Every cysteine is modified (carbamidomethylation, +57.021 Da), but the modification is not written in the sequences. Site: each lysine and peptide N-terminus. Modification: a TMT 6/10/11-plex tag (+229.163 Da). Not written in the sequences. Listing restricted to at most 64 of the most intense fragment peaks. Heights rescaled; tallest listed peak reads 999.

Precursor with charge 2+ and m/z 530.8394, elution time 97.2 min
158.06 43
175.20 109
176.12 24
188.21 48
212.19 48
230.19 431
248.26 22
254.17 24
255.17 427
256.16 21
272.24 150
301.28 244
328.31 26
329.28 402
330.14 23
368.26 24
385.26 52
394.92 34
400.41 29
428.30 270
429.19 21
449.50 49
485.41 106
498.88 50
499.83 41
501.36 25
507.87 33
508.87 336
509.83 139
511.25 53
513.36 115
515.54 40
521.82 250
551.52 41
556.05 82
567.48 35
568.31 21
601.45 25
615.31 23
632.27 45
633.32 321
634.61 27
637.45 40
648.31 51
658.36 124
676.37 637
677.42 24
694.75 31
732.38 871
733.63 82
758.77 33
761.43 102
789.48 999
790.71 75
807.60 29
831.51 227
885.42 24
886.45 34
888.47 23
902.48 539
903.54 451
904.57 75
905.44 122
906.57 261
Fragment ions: 175.20 = y1 +R | 272.24 = y2 +P | 385.26 = y3 +I | 633.32 = y5 +TF | 732.38 = y6 +V | 329.28 = b1 +V | 428.30 = b2 +V | 676.37 = b4 +TF | 789.48 = b5 +I | 886.45 = b6 +P | 158.06 = y1-NH3 | 254.17 = y2-H2O | 255.17 = y2-NH3 | 368.26 = y3-NH3 | 615.31 = y5-H2O | 511.25 = b3-H2O | 658.36 = b4-H2O | 301.28 = a1 | 501.36 = a3 | 521.82 = precursor-H2O²⁺ | 429.19 = b2 isotope | 677.42 = b4 isotope
Proposed sequence: VVTFIPR
Chance of being right: 98%
PTMs: only the fixed ones; Formula: C48[13C]4H86N11[15N]O11; Monoisotopic mass: 1059.6644 Da; Error: -0.1 ppm; Intensity explained: 56%; Bond coverage: 5 of 6; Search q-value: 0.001; Protein: CDP-alcohol phosphatidyltransferase (PAPYR_150, A0ABQ8V1H3); Protein positions: 37-43; Precursor neutral mass: 1059.664 Da

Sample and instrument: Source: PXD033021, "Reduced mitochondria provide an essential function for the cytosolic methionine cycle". The sample under study is from Paratrimastix pyriformis. The sample: material: cells; tmt channels: differential centrifugation subcellular fractions (LOPIT). enzyme=trypsin. Fragment spectra were generated by CID and measured on Orbitrap Fusion. Fragment masses are of low resolution, good to about 0.5 m/z.